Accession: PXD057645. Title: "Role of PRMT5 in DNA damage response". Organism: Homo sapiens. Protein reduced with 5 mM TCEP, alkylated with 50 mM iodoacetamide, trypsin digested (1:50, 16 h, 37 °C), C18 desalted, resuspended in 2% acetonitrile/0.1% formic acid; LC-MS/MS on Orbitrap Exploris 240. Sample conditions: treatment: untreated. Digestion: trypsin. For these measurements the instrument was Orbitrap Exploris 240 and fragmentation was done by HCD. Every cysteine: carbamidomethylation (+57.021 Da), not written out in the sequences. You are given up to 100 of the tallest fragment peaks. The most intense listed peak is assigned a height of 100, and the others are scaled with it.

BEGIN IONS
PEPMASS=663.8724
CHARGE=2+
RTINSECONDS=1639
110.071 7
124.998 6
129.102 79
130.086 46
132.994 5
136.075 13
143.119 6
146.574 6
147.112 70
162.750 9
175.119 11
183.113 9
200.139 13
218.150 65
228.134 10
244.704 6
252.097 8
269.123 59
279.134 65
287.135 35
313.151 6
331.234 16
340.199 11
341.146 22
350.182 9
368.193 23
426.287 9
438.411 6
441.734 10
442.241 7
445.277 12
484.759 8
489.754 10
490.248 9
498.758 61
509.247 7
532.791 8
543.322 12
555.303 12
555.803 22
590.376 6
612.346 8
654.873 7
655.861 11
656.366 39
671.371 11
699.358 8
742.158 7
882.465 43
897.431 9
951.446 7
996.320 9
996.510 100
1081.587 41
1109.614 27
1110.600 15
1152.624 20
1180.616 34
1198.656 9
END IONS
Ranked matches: {"VGIRETPENLAK": "99%"}
Modifications: none
Calculated monoisotopic mass: 1325.7303 Da
Matched intensity: 55%
Bond coverage: 6 of 11
Organism: Homo sapiens
Neutral mass: 1325.730 Da
Annotation:
ion	m/z
a2	129.102
y1-17	130.086
y1	147.112
y2-18	200.139
y2	218.150
internal-NL	228.134
y3	331.234
internal-PEN	341.146
b4	426.287
b8^2	441.734
y4	445.277
b9-18^2	489.754
b9-17^2	490.248
b9^2	498.758
b10^2	555.303
parent-18^2	654.873
b6	656.366
y6	671.371
b8	882.465
b9	996.510
y10-18	1152.624